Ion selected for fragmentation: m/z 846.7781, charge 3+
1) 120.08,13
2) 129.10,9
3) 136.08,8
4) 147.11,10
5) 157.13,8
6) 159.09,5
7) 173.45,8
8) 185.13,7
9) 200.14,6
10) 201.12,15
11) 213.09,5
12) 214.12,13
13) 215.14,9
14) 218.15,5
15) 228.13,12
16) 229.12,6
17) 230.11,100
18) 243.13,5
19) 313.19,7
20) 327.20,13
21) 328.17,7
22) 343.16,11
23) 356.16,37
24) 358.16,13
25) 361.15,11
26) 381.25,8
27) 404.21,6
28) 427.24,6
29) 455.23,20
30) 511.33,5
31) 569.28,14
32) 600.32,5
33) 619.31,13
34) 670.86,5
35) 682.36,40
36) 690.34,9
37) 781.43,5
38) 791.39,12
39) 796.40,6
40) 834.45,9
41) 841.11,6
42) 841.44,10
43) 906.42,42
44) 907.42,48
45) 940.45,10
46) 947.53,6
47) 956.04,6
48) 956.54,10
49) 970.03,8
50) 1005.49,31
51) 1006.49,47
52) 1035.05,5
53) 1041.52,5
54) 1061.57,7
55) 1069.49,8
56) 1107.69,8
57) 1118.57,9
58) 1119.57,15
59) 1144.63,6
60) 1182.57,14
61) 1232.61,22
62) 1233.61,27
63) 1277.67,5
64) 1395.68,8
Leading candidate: DIELEKELLDAAHNLGLGAQFGGK
Conf.: highly likely
Calculated mass: 2537.3126 Da | Cleavages seen: 7 of 23 | Order not shown by the fragments: D1-I2, L4-E5, K6-H13, G16-G23
Fragment matches: 120.08 imm. F, 129.10 y1-H2O, 147.11 y1, 201.12 a2, 229.12 b2, 358.16 b3, 796.40 b14^2, 834.45 y9, 841.11 parent-NH3^3, 841.44 parent-NH3^3 M+1, 947.53 y10, 970.03 y19^2, 1061.57 y11

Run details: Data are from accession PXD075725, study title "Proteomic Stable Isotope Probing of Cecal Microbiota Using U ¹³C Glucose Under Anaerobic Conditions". Proteins extracted from anaerobic cultures, FASP trypsin digestion (30 kDa filters), desalted; 1 µg peptides on XSelect CSH C18 nanoLC, 90 min gradient, Orbitrap Fusion DDA, HCD MS2 at 30,000 resolution, 5 m/z isolation window. Sample conditions: organism: mouse cecal microbiota; treatment: 100% U-13C glucose labelling; medium: deoxygenated M9 medium with 0.3 g/L sodium thioglycolate; setting: anaerobic incubation. Protein digestion was performed with trypsin. Instrument used: Orbitrap Fusion Lumos. Fragmentation used: HCD.